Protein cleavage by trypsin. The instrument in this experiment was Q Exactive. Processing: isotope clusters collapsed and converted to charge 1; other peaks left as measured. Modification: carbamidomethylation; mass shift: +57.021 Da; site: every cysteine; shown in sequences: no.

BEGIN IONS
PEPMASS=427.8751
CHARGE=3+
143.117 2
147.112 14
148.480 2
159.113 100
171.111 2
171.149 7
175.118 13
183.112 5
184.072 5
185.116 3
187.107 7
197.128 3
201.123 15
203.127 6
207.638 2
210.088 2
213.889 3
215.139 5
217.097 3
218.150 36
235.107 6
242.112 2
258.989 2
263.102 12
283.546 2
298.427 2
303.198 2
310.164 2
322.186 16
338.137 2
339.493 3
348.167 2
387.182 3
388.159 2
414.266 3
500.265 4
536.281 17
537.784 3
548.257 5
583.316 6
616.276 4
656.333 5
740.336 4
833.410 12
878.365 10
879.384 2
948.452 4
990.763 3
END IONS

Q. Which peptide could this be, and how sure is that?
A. SVFDSYHLDAK (almost certain)

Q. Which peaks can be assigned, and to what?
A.
mz,ion
147.112,y1
218.150,y2
583.316,y5
833.410,y7
548.257,y9++
187.107,b2
201.123,y2-NH3
159.113,a2
235.107,int(FD-CO)
263.102,int(FD)
388.159,int(SYH)

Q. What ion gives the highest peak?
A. The peak at m/z 159.113 comes from a2, that is, the first 2 residues (SV), charge 1+, minus CO.

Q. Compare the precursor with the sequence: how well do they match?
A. The calculated m/z equals 427.8752; accordingly, the error equals -0.2 ppm.